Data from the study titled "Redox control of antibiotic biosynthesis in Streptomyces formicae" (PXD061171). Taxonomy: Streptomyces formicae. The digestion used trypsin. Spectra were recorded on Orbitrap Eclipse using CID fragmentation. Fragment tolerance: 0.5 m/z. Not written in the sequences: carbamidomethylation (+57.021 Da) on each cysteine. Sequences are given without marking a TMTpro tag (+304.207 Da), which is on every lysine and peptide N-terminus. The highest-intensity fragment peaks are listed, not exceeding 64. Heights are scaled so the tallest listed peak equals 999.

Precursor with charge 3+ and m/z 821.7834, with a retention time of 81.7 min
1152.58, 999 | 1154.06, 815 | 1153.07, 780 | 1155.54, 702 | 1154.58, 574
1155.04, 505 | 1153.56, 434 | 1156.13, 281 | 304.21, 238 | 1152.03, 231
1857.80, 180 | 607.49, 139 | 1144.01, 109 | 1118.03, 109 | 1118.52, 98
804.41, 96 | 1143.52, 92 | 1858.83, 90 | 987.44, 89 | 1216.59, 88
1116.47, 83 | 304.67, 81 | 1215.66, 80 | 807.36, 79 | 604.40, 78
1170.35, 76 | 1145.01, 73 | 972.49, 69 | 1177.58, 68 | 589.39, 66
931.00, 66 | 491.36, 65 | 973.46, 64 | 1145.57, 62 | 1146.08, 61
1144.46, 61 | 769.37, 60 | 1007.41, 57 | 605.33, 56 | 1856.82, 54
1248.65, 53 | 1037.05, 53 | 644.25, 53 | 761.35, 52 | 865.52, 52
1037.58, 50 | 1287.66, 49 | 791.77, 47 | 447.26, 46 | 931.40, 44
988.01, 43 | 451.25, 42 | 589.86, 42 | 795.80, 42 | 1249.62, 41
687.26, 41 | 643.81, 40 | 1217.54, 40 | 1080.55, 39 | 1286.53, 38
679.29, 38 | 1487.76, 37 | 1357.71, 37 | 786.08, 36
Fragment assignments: 607.49 y2 +KR, 304.21 y2++, 972.49 y5 +SYD, 1215.66 y7 +GW, 1286.53 y8 +A, 643.81 y8++, 1357.71 y9 +A, 679.29 y9++, 987.44 y14++, 491.36 b2 +SV, 604.40 b3 +L, 865.52 b5 +TC, 1177.58 b8 +LQA, 1248.65 b9 +A, 1856.82 b14, 1287.66 b10-H2O, 1249.62 b9 isotope
Peptide: SVLTCLQAAGWSYDKR
Estimated probability: 90%
Runners-up: none found
Calculated monoisotopic mass: 2462.3237 Da
Error: +1.9 ppm
Matched intensity: 14%
Cleavages seen: 8 of 15
Protein match: non-specific serine/threonine protein kinase (KY5_4129c, A0A291QCC8)
Residues: 495-510
Taxon: Streptomyces formicae
Measured neutral mass: 2462.328 Da
Order not shown by the fragments: S1-V2, T4-C5, L6-Q7, G10-W11, S12-D14, K15-R16